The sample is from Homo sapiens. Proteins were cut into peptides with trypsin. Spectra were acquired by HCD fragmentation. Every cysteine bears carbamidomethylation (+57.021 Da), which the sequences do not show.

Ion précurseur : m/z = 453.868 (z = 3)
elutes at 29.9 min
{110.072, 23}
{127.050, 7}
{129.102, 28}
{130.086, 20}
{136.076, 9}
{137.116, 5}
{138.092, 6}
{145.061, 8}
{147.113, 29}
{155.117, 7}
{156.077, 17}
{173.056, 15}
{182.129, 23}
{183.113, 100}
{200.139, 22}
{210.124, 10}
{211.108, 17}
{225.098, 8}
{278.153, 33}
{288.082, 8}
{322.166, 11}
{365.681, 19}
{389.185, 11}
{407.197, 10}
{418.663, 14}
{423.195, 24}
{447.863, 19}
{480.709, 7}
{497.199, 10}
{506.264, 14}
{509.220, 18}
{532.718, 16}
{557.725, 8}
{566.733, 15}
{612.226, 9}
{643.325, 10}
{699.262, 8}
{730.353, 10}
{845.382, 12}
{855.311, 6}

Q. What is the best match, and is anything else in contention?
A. QVDGDN[Deamidated]SHVEMK, almost certain, 99%

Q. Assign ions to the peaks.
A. 110.072 [H immonium], 129.102 [y1-H2O], 130.086 [y1-NH3], 145.061 [internal-DG-CO], 147.113 [y1], 173.056 [internal-DG], 200.139 [a2], 210.124 [b2-H2O], 211.108 [b2-NH3], 225.098 [internal-SH], 278.153 [y2], 288.082 [internal-DGD], 322.166 [y5++], 365.681 [y6++], 389.185 [y3-H2O], 407.197 [y3], 418.663 [b8-H2O++], 423.195 [y7++], 447.863 [parent-H2O+++], 480.709 [y8++], 497.199 [b5-H2O], 506.264 [y4], 509.220 [y9++], 532.718 [b10-H2O++], 557.725 [y10-H2O++], 566.733 [y10++], 612.226 [b6-H2O], 643.325 [y5], 699.262 [b7-H2O], 730.353 [y6], 845.382 [y7]

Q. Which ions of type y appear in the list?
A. y1, y2, y3, y4, y5, y6, y7, y8, y9 and y10.

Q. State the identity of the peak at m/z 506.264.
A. Ion: y4. m/z: 506.264. Corresponds to the last 4 residues (VEMK), charge 1+.